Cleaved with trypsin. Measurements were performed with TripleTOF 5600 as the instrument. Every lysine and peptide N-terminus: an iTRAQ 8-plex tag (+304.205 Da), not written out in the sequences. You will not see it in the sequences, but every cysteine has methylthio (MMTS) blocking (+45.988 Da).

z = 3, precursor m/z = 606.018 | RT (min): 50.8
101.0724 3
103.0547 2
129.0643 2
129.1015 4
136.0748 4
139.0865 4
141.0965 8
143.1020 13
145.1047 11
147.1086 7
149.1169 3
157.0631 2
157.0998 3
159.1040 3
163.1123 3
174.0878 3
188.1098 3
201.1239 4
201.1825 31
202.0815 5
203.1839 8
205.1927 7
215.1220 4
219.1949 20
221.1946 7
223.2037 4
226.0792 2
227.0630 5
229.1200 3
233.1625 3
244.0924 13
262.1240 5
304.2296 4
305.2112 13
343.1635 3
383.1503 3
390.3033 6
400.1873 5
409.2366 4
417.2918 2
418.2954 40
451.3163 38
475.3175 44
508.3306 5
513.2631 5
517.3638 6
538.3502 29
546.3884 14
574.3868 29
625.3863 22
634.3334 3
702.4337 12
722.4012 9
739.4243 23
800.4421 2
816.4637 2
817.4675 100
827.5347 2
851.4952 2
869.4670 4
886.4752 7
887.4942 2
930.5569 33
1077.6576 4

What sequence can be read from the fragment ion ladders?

Since the precursor at m/z 606.018 has charge 3+, its neutral mass is 1815.032 Da.

y ions: C-terminus first, starting mass water plus a proton (19.018):
y1 451.3163: +432.2985 = K(+304.21)
y2 538.3502: +87.0339 = S
y3 625.3863: +87.0361 = S
y4 739.4243: +114.0380 = N
Last y -> MH+ (whole peptide): 1076.62 = a gap that this step does not resolve

Reading the b ions from the N-terminus, with a proton (1.007) as the start:
b1 418.2954: +417.2881 = L/I with the terminal +304.21
b2 475.3175: +57.0221 = G
b3 574.3868: +99.0693 = V
b5 817.4675: +243.0807 = a gap (could be D + Q, or E + N, in either order)
b6 930.5569: +113.0894 = L/I

Given the precursor mass, the b ion at 930.5569 and the y ion at 739.4243 break bonds that are 147.07 apart: F

Result: LGV[243.0807 Da]LFNSSK, incomplete where a mass is shown. Each L may be isoleucine.

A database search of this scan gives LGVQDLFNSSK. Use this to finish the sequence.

243.0807: QD, 243.086 by calculation
Its calculated mass is 1815.035 Da, and the precursor gives 1815.032.

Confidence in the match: very high
Peak identities:
m/z 451.3163: y1
m/z 538.3502: y2
m/z 625.3863: y3
m/z 739.4243: y4
m/z 418.2954: b1
m/z 475.3175: b2
m/z 574.3868: b3
m/z 817.4675: b5
m/z 930.5569: b6
m/z 722.4012: y4-NH3
m/z 869.4670: y5-NH3
m/z 800.4421: b5-NH3
m/z 390.3033: a1
m/z 546.3884: a3
m/z 174.0878: internal NS-CO
m/z 201.1239: internal DL-CO
m/z 202.0815: internal NS
m/z 229.1200: internal DL
m/z 244.0924: internal QD
m/z 343.1635: internal VQD
m/z 305.2112: whole tag